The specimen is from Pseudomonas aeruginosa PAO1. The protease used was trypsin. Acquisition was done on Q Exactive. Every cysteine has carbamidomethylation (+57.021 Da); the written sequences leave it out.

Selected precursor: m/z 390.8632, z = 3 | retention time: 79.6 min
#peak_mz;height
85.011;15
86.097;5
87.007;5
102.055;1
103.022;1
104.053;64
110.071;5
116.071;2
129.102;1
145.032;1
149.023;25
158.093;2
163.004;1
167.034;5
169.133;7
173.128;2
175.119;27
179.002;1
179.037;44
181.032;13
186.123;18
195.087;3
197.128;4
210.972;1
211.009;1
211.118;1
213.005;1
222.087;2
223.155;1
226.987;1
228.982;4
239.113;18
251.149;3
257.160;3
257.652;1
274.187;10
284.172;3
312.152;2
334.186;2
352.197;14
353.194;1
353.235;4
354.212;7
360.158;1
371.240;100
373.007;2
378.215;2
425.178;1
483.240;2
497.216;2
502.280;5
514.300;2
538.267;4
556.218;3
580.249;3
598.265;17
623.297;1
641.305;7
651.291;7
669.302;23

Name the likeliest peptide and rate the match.
  THLMDAMPVR, probability 99%

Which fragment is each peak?
175.119 y1, 274.187 y2, 371.240 y3, 186.123 y3 2+, 502.280 y4, 239.113 b2, 352.197 b3, 483.240 b4, 598.265 b5, 669.302 b6, 158.093 y1-NH3, 257.160 y2-NH3, 354.212 y3-NH3, 334.186 b3-H2O, 580.249 b5-H2O, 651.291 b6-H2O, 211.118 a2, 641.305 a6, 169.133 PV-CO internal, 197.128 PV internal, 223.155 HL-CO internal, 251.149 HL internal, 360.158 LMD internal, 497.216 HLMD internal, 86.097 Imm-L/I, 104.053 Imm-M, 110.071 Imm-H

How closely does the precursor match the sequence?
Calculated m/z 390.8635 implies an error of -0.7 ppm.

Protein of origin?
Fumarate hydratase class II 2 (fumC2, Q51404), residues 181 to 190.